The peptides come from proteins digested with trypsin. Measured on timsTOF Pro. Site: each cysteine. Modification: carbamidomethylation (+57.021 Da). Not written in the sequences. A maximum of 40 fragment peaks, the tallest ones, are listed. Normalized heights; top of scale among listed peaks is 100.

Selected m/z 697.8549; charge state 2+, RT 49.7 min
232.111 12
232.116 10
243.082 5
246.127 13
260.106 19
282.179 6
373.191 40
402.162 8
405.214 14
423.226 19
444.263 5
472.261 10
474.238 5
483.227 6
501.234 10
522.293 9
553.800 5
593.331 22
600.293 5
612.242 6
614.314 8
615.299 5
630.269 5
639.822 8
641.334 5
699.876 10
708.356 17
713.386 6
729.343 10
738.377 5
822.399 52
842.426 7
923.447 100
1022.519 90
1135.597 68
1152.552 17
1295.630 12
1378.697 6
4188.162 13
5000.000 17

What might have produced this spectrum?
VCIVTNDGIEFK
Chance of being right: 0.99
Competing matches: none

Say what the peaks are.
y8+ 923.447, y9+ 1022.519, y10+ 1135.597, y7+ 822.399, b3+ 373.191, y5+ 593.331, b2+ 260.106, y3+ 423.226, y6+ 708.356, y3-H2O+ 405.214, y11+ 1295.630, a2+ 232.111, b4+ 472.261, a4+ 444.263, int(CIVT) 474.238

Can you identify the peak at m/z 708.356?
The peak at m/z 708.356 is assigned to y6+, which represents the last 6 residues (DGIEFK), charge 1+.

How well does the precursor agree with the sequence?
The theoretical value, m/z 697.8529, yields a relative error of +2.9 ppm.